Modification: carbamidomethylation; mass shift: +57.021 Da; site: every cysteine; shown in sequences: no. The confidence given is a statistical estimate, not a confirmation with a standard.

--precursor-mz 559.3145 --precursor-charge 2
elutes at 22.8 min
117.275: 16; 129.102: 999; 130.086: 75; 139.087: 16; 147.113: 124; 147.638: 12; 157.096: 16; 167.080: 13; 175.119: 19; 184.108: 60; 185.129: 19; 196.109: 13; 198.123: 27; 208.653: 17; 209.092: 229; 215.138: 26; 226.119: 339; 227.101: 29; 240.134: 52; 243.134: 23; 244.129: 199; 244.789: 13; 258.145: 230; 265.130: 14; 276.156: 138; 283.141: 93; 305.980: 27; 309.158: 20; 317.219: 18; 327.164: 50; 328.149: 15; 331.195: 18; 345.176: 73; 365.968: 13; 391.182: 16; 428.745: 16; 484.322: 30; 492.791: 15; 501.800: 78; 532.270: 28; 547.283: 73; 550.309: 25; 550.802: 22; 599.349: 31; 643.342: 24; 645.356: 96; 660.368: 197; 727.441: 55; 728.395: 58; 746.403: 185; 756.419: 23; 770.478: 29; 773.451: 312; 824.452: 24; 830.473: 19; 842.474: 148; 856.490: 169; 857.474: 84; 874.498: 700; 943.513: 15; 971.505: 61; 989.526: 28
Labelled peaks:
ion	m/z
y1+ +K	147.113
y2+ +E	276.156
y3+ +D	391.182
y4+ +R	547.283
y5+ +L	660.368
y6+ +L	773.451
y7+ +T	874.498
y8++ +K	501.800
b2+ +DK	244.129
b3+ +T	345.176
b6+ +LLR	727.441
b7+ +D	842.474
y1-H2O+	129.102
y1-NH3+	130.086
y2-H2O+	258.145
y5-NH3+	643.342
y6-NH3+	756.419
y7-H2O+	856.490
y7-NH3+	857.474
y7-H2O++	428.745
y8-H2O++	492.791
b2-H2O+	226.119
b2-NH3+	227.101
b3-H2O+	327.164
b3-NH3+	328.149
precursor-H2O++	550.309
precursor-NH3++	550.802
int TL	215.138
int TLLR	484.322
ID: DKTLLRDEK (high, 99%)
Modifications: none; Molecular formula: C47H84N14O17; Matched intensity: 76%; Bond coverage: 8 of 8; Source protein: Talin-1 (TLN1, Q9Y490); Location: 148-156; Taxon: Homo sapiens

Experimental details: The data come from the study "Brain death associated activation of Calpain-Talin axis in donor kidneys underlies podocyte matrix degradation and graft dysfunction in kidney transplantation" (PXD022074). Source species: Homo sapiens. Sample details: run type: fraction series; material: kidney cortex biopsy, pooled; fraction: gel slice 04. The enzyme used for digestion was trypsin. Analysis was carried out on Q Exactive HF.